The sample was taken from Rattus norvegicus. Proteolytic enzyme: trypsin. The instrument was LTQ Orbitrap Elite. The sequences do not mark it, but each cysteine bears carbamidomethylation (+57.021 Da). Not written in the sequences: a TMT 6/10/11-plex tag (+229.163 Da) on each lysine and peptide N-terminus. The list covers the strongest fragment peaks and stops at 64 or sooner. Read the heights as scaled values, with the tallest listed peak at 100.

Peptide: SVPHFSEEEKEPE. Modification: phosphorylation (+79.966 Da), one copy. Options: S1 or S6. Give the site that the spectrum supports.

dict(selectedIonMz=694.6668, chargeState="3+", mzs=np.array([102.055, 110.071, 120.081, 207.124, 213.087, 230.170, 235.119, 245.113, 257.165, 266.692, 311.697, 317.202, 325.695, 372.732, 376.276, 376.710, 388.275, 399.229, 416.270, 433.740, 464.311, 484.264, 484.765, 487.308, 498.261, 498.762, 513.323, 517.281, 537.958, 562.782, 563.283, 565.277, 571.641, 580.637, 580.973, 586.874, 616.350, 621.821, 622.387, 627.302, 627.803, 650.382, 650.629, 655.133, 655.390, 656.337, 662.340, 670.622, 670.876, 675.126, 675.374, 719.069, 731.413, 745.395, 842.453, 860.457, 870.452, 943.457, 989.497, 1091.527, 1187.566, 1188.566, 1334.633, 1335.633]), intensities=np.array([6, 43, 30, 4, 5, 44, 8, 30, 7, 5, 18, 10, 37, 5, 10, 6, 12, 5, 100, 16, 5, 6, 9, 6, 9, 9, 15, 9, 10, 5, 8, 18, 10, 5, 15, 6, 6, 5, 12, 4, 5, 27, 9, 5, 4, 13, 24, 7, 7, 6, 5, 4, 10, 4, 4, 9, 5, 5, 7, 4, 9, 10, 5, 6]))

With the modification on S6 there is a fit to b4++ at 325.695, b2+ at 416.270 and b4+ at 650.382; with it on S1 there is not. The modification resides on S6; written in full, SVPHFS[Phospho]EEEKEPE.

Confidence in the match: confident
Fragment ions:
* 416.270 = b2+
* 230.170 = tag ion
* 110.071 = imm H
* 325.695 = b4++
* 120.081 = imm F
* 245.113 = y2+
* 650.382 = b4+
* 433.740 = b6-H3PO4++
* 513.323 = b3+
* 622.387 = a4+
* 388.275 = a2+
* 1188.566 = y8-H3PO4+ isotope
* 731.413 = y4+
* 317.202 = b1+
* 860.457 = y5+
* 498.762 = b7-H3PO4++ isotope
* 498.261 = b7-H3PO4++
* 1187.566 = y8-H3PO4+
* 235.119 = internal PH
* 989.497 = y6+
* 1335.633 = y9-H3PO4+ isotope
* 102.055 = imm E
* 487.308 = internal EK
* 616.350 = internal EEK
* 399.229 = b5++
* 870.452 = b11-H3PO4++
* 627.803 = b9-H3PO4++ isotope
* 562.782 = b8-H3PO4++
* 1334.633 = y9-H3PO4+
* 207.124 = internal PH-CO
* 745.395 = internal EEEK
* 627.302 = b9-H3PO4++
* 842.453 = y5-H2O+